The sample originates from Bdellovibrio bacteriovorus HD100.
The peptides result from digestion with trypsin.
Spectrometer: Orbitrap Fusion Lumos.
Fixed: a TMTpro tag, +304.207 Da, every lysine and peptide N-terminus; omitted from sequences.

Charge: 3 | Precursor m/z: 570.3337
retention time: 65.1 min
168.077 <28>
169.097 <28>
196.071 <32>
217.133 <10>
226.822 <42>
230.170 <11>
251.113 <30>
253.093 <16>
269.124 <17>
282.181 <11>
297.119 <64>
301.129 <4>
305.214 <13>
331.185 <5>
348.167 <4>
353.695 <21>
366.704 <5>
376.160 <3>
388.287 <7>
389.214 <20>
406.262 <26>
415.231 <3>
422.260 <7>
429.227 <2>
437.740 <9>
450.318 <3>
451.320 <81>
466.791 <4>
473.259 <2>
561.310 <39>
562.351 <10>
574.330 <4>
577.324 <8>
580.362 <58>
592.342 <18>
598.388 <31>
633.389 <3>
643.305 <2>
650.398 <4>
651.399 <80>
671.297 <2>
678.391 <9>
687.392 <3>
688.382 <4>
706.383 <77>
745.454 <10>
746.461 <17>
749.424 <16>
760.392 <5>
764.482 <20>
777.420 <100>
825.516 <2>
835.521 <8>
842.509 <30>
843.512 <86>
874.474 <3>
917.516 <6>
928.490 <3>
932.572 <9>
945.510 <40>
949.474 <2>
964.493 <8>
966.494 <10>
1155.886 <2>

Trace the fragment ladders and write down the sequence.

The neutral mass calculated from the precursor m/z 570.3337 and charge 3+ is 1707.979 Da.

In the y series, reading runs from the C-terminus and begins at water plus a proton (19.018):
y1 451.320: +432.302 = K(+304.21)
y2 580.362: +129.042 = E
y3 651.399: +71.037 = A
y4 764.482: +113.083 = L/I
y5 835.521: +71.039 = A
y6 932.572: +97.051 = P
From the final y ion to the full peptide (MH+): 776.41 = a stretch that the mass alone does not identify

b ions, from the N-terminus, starting at a proton (1.007):
b1 406.262: +405.255 = T with the terminal +304.21
b2 592.342: +186.080 = W
b3 706.383: +114.041 = N
b4 777.420: +71.037 = A
b5 874.474: +97.054 = P
b6 945.510: +71.036 = A

The matching sequence is TWNAPAIAEK, which has a calculated mass of 1707.981 Da. Telling L from I takes more than these masses.

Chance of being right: 0.99
Fragment annotation:
ion	m/z
int AP	169.097
int PAI	282.181
int WN	301.129
whole tag	305.214
b1	406.262
y1	451.320
y6++	466.791
y2-H2O	562.351
b2-H2O	574.330
y2	580.362
b2	592.342
y3-H2O	633.389
y3	651.399
a3	678.391
b3	706.383
a4	749.424
b4-NH3	760.392
y4	764.482
b4	777.420
y5	835.521
b5	874.474
a6	917.516
b6-NH3	928.490
y6	932.572
b6	945.510